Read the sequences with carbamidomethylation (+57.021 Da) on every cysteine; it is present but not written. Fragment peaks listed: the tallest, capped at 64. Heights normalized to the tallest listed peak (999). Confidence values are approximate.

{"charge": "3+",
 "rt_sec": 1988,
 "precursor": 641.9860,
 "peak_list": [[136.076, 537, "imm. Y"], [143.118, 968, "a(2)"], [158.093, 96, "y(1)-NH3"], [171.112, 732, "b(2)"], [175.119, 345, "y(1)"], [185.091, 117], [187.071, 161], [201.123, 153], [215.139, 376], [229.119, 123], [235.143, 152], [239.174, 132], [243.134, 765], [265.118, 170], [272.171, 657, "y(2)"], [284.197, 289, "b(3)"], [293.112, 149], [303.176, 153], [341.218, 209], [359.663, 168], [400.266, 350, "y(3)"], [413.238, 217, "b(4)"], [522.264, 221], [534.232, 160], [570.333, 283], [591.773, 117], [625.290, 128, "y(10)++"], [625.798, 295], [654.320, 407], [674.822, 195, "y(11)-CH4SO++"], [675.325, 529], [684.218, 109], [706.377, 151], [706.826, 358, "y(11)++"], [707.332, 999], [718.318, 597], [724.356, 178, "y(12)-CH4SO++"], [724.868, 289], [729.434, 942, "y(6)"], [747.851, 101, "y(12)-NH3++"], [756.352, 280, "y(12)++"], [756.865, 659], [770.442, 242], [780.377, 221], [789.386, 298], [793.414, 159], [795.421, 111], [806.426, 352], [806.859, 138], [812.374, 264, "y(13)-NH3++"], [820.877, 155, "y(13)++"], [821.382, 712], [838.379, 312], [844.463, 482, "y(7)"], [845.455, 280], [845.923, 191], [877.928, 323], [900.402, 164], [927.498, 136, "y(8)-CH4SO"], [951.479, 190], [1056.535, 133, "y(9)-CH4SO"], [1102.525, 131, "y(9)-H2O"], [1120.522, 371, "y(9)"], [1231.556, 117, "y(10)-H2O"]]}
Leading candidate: GLLEVYEEM[+15.9949]N[+0.9840]SNKKPR (confidence 0.95)
Modifications: oxidation on M9 and deamidation on N10
Calculated monoisotopic mass: 1922.9408 Da
Explained intensity: 42%
From protein: BTB domain-containing protein (SMACR_07310, A0A8S8ZHR1)
Residues: 264-279
Measured neutral mass: 1922.936 Da
Stretches of unproven order: G1-L2, E8-M9, S11-K13

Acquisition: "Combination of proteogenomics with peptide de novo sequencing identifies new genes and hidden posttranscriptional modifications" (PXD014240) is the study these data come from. Origin (species): Sordaria macrospora. Conditions of this sample: strain: R19027 (wild type); genotype: wild type; genome: PRJNA391581; material: mycelium; time: 7 days; medium: BMM liquid medium; method: trypsin digestion, pH 8. Proteins were proteolysed with trypsin.